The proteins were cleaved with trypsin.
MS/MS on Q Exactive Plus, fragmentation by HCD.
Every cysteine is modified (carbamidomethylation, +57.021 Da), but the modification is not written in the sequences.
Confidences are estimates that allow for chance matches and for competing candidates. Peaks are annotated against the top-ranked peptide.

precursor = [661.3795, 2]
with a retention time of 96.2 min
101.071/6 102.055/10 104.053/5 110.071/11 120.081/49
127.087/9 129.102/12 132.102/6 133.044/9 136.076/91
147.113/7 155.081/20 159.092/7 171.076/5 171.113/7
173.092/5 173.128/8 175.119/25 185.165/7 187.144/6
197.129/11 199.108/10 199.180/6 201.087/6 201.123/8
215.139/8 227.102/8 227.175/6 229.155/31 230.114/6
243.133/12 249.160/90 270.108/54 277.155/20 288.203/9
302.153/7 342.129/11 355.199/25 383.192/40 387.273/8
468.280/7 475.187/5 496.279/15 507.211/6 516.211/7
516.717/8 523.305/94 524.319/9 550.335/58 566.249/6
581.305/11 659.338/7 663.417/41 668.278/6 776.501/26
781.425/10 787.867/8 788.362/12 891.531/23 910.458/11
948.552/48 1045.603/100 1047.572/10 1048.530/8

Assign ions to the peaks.
127.087 [internal PG-CO] | 136.076 [immonium Y] | 155.081 [internal PG] | 175.119 [y1] | 199.180 [internal LI-CO] | 227.175 [internal LI] | 249.160 [a2] | 270.108 [internal PGD] | 277.155 [b2] | 288.203 [y2] | 383.192 [internal LPGD] | 387.273 [y3] | 496.279 [internal PGDLI] | 523.305 [y9++] | 550.335 [y4] | 659.338 [b6] | 663.417 [y5] | 776.501 [y6] | 891.531 [y7] | 948.552 [y8] | 1045.603 [y9]

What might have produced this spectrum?
YLPGDLIYVIR (0.99)

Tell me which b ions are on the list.
b2 and b6.